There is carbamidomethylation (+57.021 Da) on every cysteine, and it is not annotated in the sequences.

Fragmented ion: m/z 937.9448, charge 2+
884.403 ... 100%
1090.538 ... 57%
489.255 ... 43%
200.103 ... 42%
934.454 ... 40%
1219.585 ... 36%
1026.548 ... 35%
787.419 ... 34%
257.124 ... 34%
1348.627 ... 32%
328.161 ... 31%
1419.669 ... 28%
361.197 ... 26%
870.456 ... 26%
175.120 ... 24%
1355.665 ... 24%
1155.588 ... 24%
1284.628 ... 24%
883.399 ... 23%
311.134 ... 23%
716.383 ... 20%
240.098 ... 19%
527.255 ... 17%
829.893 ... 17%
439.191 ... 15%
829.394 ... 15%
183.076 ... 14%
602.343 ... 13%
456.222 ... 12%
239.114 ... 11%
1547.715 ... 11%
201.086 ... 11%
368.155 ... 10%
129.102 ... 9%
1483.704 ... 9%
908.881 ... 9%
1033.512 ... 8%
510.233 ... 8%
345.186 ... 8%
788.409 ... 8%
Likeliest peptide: AQQQAEEGVM[Oxidation]ANIQWR [firm, 99%]
Precursor error: +0.5 ppm
Matched intensity: 78%
Bond coverage: 14 of 15
Protein match: Aminopeptidase N (Anpep, A0A2B4S1E3)
Protein positions: 293-308
Organism: Stylophora pistillata
Precursor neutral mass: 1873.875 Da
Fragment assignments:
1090.54 y9
489.26 y3
200.10 b2
934.45 y7
1219.59 y10
1026.55 y9-64
787.42 y6
257.12 int. QQ
1348.63 y11
328.16 b3
1419.67 y12
361.20 y2
870.46 y7-64
175.12 y1
1355.67 y12-64
1155.59 y10-64
1284.63 y11-64
311.13 b3-17
716.38 y5
527.26 b5
829.89 y14-18(2+) M+1
439.19 b4-17
829.39 y14-18(2+)
183.08 b2-17
602.34 y4
456.22 b4
1547.72 y13
201.09 int. AE
1033.51 y8
510.23 b5-17

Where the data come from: Source species: Stylophora pistillata. Conditions of this sample: material: whole body tissue; treatment: seawater pCO2 ~940 ppm; time: 62 days; medium: seawater at 28 C; method: Q Exactive HF, label-free. Protein digestion was performed with trypsin. Frag. method: HCD.